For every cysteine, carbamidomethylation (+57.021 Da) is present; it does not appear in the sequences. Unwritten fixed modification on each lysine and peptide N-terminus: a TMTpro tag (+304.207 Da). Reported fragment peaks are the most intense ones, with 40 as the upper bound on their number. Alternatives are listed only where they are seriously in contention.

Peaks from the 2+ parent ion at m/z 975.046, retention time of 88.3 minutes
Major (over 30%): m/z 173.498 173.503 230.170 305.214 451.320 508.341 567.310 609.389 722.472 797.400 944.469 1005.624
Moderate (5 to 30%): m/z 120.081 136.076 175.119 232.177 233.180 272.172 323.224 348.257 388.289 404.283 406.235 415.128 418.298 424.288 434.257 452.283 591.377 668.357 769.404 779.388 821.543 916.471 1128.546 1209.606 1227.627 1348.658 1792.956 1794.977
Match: FDTEFPSVLTGK, probability 99%
Mods: only the fixed ones
Molecular formula: C78[13C]14H143N15[15N]4O26
Calculated mass: 1948.0803 Da
Bonds covered: 10 of 11
Protein's organism: Rattus norvegicus
What each peak is:
120.081  F immonium
305.214  intact tag
424.288  a1
451.320  y1
452.283  b1
508.341  y2
567.310  b2
591.377  y3-H2O
609.389  y3
668.357  b3
722.472  y4
769.404  a4
779.388  b4-H2O
797.400  b4
821.543  y5
916.471  a5
944.469  b5
1005.624  y7
1128.546  b7
1209.606  b8-H2O
1227.627  b8

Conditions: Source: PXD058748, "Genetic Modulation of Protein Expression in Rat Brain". Sample organism: Rattus norvegicus. Sample conditions: material: whole brain. Peptides were produced with trypsin as the protease. For these measurements the instrument was Orbitrap Fusion and fragmentation was done by HCD.